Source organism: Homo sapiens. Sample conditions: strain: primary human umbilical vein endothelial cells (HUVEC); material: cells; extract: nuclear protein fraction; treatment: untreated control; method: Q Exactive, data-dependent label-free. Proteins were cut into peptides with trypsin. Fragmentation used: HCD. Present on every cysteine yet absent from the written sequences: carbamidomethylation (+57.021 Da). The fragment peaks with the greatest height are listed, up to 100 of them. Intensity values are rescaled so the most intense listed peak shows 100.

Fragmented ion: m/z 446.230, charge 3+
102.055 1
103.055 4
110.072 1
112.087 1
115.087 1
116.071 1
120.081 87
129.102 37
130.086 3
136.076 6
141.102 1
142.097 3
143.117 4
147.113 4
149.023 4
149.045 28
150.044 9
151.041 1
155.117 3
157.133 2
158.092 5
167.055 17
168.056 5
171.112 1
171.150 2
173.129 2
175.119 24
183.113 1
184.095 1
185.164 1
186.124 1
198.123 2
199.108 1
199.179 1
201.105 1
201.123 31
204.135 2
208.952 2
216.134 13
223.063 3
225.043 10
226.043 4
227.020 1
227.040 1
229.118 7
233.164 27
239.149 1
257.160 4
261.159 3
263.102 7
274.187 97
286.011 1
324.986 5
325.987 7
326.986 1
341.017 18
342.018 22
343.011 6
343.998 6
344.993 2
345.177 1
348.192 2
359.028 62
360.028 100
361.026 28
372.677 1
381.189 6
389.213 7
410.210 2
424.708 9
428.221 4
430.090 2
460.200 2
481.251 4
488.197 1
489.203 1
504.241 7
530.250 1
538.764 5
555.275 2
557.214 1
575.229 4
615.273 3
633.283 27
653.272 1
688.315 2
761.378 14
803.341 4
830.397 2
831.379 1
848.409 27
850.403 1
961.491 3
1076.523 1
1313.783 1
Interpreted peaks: {"imm E": 102.055, "imm R-17": 112.087, "imm F": 120.081, "y1-17": 158.092, "internal-LS-28": 173.129, "y1": 175.119, "internal-LS-18": 183.113, "internal-SK-18": 198.123, "internal-LS": 201.123, "internal-SK": 216.134, "internal-N[Deamidated]L": 229.118, "a2": 233.164, "y2-17": 257.160, "b2": 261.159, "internal-FN[Deamidated]": 263.102, "y2": 274.187, "internal-SKE": 345.177, "a3": 348.192, "y6-17^2+": 372.677, "y6^2+": 381.189, "y3": 389.213, "y7^2+": 424.708, "internal-SKED": 460.200, "y8^2+": 481.251, "internal-KEDD": 488.197, "y4": 504.241, "y9-17^2+": 530.250, "y9^2+": 538.764, "y5-18": 615.273, "y5": 633.283, "y6": 761.378, "y7-18": 830.397, "y7-17": 831.379, "y7": 848.409, "y8": 961.491, "y9": 1076.523}
Proposed sequence: LFN[Deamidated]LSKEDDVR
Certainty: confident, 99%
PTMs: deamidation on N3
Molecular formula: C58H93N15O21
Theoretical neutral mass: 1335.6670 Da
Matched intensity: 49%
Bonds covered: 9 of 10
Residues whose order the peaks leave open: L1-F2